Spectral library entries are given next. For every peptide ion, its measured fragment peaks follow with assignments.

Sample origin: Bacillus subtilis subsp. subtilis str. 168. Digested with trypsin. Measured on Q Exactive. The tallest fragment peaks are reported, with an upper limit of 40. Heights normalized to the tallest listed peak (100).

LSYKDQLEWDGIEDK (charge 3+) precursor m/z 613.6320
-----
129.102 | 100 (y1-H2O)
159.092 | 92 (W immonium)
561.289 | 76 (y5)
862.395 | 74 (y7)
262.140 | 67 (y2)
136.076 | 61 (Y immonium)
676.315 | 57 (y6)
1765.859 | 57
233.129 | 46
173.129 | 43 (a2)
1652.773 | 40
373.171 | 38 (y3-H2O)
735.369 | 38 (b6)
147.113 | 35 (y1)
261.124 | 33
201.123 | 33 (b2)
991.438 | 29 (y8)
185.165 | 29
175.119 | 27
391.182 | 27 (y3)
102.055 | 26 (E immonium)
1480.726 | 24
130.065 | 22
213.160 | 21
235.144 | 20
360.192 | 17
130.087 | 17 (y1-NH3)
143.118 | 17
848.452 | 16 (b7)
244.092 | 15 (int. DQ)
845.365 | 15 (y7-NH3)
1105.530 | 13
932.965 | 13
977.490 | 13 (b8)
223.108 | 12
1347.612 | 12 (y11)
1978.009 | 12
203.103 | 12
597.297 | 11
110.071 | 11
-----
Chance of being right: 99%

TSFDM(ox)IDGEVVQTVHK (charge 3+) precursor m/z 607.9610
-----
120.081 | 100 (F immonium)
161.092 | 53 (a2)
284.172 | 47 (y2)
711.415 | 40 (y6)
110.072 | 35 (H immonium)
189.087 | 30 (b2)
212.174 | 29
263.071 | 28 (int. DM(ox))
612.345 | 27 (y5)
116.071 | 24
582.302 | 19
143.082 | 18
266.160 | 17 (y2-H2O)
147.113 | 15 (y1)
129.103 | 15 (y1-H2O)
102.056 | 14 (E immonium)
130.087 | 13 (y1-NH3)
207.113 | 13
996.540 | 12 (y9)
595.327 | 12 (y5-NH3)
187.071 | 11 (int. GE)
228.098 | 10
484.291 | 10 (y4)
171.077 | 10 (b2-H2O)
225.043 | 10
1111.566 | 10 (y10)
376.155 | 10 (int. DM(ox)I)
598.227 | 9 (b5)
810.491 | 8 (y7)
383.239 | 8 (y3)
233.132 | 8
192.070 | 7
157.097 | 7
748.459 | 6
182.045 | 6
145.061 | 6
181.062 | 6
175.121 | 6
102.636 | 5
121.889 | 5
-----
Chance of being right: 99%